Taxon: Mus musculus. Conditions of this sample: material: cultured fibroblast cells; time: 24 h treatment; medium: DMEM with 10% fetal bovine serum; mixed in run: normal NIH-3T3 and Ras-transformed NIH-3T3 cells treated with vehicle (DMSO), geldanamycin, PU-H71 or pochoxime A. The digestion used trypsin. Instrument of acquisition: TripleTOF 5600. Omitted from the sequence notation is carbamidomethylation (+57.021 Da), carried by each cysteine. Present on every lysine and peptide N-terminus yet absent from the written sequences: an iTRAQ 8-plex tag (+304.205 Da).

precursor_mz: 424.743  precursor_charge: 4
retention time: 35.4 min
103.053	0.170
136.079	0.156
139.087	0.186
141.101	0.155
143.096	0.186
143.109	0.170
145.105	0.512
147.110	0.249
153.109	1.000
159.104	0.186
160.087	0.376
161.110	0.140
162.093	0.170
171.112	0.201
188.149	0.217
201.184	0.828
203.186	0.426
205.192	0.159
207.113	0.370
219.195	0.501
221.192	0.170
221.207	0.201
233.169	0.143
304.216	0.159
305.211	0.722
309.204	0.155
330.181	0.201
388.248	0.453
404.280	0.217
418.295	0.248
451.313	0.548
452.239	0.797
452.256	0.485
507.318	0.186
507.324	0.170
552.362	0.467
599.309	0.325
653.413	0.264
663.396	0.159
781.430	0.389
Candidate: M[Oxidation]FLSFPTTK
Confidence: secure
Elemental formula: C65[13C]14H126N16[15N]2O20S | Source protein: Hemoglobin subunit alpha (HBA, P01966) | Residues: 33-41 | Protein's organism: Bos taurus | Residues the ladder does not order: L3-P6
What each peak is: 305.211 = tag ion, 451.313 = y1, 452.256 = b1, 552.362 = y2, 599.309 = b2, 653.413 = y3, 781.430 = b4-H2O